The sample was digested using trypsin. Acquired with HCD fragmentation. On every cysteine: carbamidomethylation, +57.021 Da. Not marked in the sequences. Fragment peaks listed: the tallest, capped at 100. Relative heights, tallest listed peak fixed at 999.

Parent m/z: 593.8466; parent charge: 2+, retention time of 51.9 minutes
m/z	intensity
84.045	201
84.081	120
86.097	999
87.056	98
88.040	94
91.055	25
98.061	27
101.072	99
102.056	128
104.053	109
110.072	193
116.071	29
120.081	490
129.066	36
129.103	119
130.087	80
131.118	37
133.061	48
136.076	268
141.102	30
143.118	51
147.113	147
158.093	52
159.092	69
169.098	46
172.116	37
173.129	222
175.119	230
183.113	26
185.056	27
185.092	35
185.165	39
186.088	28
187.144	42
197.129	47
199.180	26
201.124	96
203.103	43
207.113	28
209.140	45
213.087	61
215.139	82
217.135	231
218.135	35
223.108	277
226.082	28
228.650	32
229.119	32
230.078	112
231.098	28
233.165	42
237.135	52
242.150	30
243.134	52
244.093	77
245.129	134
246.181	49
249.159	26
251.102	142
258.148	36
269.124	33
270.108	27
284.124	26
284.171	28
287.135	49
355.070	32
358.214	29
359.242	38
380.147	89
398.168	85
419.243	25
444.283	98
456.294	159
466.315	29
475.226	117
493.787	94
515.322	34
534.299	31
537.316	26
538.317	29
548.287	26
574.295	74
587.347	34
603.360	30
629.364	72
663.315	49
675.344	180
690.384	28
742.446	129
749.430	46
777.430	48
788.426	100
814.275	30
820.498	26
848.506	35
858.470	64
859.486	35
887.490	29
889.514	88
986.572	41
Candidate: SLPFLNAPTVK (prob. 99%)
Modifications: none | Chemical formula: C56H91N13O15 | Theoretical neutral mass: 1185.6758 Da | Mass error: +2.4 ppm | Bond coverage: 8 of 10 | Precursor neutral mass: 1185.679 Da | Order not shown by the fragments: S1-L2, P8-T9
Peak labels:
imm(K-NH3)	84.081
imm(L/I)	86.097
imm(N)	87.056
imm(F)	120.081
y1-H2O	129.103
y1-NH3	130.087
y1	147.113
a2	173.129
b2-H2O	183.113
b2	201.124
y2	246.181
y5-H2O++	249.159
int(LPF)	358.214
y4	444.283
y9++	493.787
y5	515.322
y6	629.364
y7	742.446
y8	889.514
y9	986.572
Probably co-isolated: SYELPDGQVITVGNER [z=3] - y1 175.119, b2 251.102, b3 380.147, y4 475.226, y5 574.295, y6 675.344, y7 788.426, y8 887.490